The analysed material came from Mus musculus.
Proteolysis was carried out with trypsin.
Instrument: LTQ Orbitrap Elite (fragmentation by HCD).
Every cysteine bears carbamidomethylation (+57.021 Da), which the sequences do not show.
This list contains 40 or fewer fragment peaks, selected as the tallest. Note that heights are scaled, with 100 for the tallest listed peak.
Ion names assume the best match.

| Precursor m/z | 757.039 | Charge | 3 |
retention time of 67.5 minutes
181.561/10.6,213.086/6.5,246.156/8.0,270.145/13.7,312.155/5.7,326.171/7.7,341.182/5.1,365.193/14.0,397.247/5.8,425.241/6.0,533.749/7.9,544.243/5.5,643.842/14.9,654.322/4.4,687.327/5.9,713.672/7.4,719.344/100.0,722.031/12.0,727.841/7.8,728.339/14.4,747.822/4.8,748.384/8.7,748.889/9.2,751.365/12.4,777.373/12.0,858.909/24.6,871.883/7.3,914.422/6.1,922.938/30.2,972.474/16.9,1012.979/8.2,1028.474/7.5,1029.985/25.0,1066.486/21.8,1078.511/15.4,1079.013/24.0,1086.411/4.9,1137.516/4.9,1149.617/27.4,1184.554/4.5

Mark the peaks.
719.34 y18³⁺; 922.94 y15²⁺; 1029.99 y17²⁺; 858.91 y14²⁺; 1079.01 y18²⁺ iso1; 972.47 y16²⁺; 1078.51 y18²⁺; 728.34 y6; 751.37 prec-NH3³⁺; 777.37 y13²⁺; 246.16 y2; 727.84 y12²⁺; 326.17 b3; 914.42 y15-NH3²⁺; 425.24 b4; 397.25 a4; 312.16 int. PDV; 544.24 y9²⁺

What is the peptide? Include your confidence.
IPDVQYVNRPFPDSEHEAR, probability 99%